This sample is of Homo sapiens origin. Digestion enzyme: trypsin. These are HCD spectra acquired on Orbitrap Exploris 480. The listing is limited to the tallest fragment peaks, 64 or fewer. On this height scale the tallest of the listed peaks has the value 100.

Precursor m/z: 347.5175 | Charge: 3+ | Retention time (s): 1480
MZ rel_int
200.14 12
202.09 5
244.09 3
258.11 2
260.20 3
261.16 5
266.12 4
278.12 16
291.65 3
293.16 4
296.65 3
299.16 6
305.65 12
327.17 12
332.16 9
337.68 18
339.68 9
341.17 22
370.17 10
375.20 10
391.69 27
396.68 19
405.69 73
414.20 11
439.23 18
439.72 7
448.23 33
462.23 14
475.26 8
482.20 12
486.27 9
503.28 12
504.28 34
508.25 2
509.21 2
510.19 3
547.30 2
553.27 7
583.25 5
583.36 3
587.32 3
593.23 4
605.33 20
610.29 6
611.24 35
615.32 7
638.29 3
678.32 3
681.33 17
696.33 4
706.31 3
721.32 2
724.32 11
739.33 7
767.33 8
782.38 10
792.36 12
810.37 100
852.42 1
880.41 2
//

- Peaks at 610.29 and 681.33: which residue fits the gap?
  The gap amounts to 71.04; the matching residue is alanine (A) at residue mass 71.04.

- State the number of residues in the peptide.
  Peptide length = 10 residues.

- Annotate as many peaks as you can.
  200.14 = b2; 553.27 = b5; 610.29 = b6; 305.65 = b6(2+); 681.33 = b7; 341.17 = b7(2+); 810.37 = b8; 405.69 = b8(2+); 462.23 = b9(2+); 296.65 = b6-H2O(2+); 332.16 = b7-H2O(2+); 792.36 = b8-H2O; 396.68 = b8-H2O(2+); 782.38 = a8; 258.11 = internal GAE; 266.12 = internal HGA

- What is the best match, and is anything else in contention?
  AKTDHGAEIV
P(correct): 98%